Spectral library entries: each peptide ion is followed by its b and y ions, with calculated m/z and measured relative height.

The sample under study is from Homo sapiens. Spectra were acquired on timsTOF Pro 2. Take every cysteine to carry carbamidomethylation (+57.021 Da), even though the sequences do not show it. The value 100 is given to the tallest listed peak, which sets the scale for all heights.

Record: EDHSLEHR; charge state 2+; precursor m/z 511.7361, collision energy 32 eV
> 312.178 80 y2
> 382.136 73 b3
> 441.220 100 y3
> 469.168 90 b4
> 554.305 22 y4
> 641.337 85 y5
> 778.395 57 y6

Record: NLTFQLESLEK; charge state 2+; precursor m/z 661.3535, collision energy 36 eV
> 329.182 60 b3
> 389.239 71 y3
> 476.250 80 b4
> 476.271 58 y4
> 605.314 100 y5
> 718.398 21 y6
> 1094.573 27 y9

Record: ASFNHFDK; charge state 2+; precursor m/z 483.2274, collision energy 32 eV
> 262.140 45 y2
> 409.208 29 y3
> 546.267 100 y4
> 557.247 29 b5
> 660.310 31 y5
> 807.378 11 y6
> 894.410 11 y7

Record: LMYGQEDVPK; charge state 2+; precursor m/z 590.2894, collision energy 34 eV
> 244.166 51 y2
> 343.234 72 y3
> 408.195 42 b3
> 458.261 31 y4
> 465.217 23 b4
> 587.304 37 y5
> 715.362 86 y6
> 772.384 88 y7
> 935.447 100 y8
> 936.413 56 b8
> 1033.466 34 b9
> 1066.487 45 y9

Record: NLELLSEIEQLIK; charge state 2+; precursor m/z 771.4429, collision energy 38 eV
> 357.177 43 b3
> 373.281 100 y3
> 470.261 61 b4
> 501.340 49 y4
> 583.345 64 b5
> 743.466 58 y6
> 872.509 20 y7
> 959.541 44 y8
> 1072.625 43 y9
> 1185.709 9 y10
> 1314.751 54 y11
> 1395.773 9 b12

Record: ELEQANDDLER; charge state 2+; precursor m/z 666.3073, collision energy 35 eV
> 417.246 57 y3
> 532.273 41 y4
> 647.299 100 y5
> 761.342 73 y6
> 832.380 70 y7
> 960.438 67 y8
> 1089.481 66 y9

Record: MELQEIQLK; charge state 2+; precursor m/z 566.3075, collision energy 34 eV
> 261.090 88 b2
> 388.255 52 y3
> 501.340 98 y4
> 630.382 65 y5
> 744.360 47 b6
> 758.441 100 y6
> 871.525 59 y7
> 1000.567 33 y8

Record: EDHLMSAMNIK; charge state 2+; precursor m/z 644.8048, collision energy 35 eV
> 374.240 50 y3
> 382.136 62 b3
> 495.220 36 b4
> 505.280 40 y4
> 626.260 29 b5
> 663.349 73 y6
> 713.292 55 b6
> 784.329 40 b7
> 794.390 100 y7
> 907.474 71 y8
> 915.370 7 b8
> 1029.413 39 b9
> 1044.533 31 y9
> 1142.497 47 b10

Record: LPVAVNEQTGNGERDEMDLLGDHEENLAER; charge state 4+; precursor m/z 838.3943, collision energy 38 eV
> 304.162 44 y2
> 310.213 50 b3
> 381.250 68 b4
> 480.318 59 b5
> 488.283 18 y4
> 499.239 100 y8++
> 556.752 34 y9++
> 585.263 54 y10++
> 698.347 8 y12++
> 723.404 58 b7
> 731.368 87 y6
> 821.380 29 y14++
> 851.462 32 b8
> 855.408 40 b16++
> 943.415 84 y16++
> 1021.466 76 y17++
> 1034.984 24 b19++
> 1091.526 30 b20++
> 1169.518 18 y10
> 1171.519 18 y20++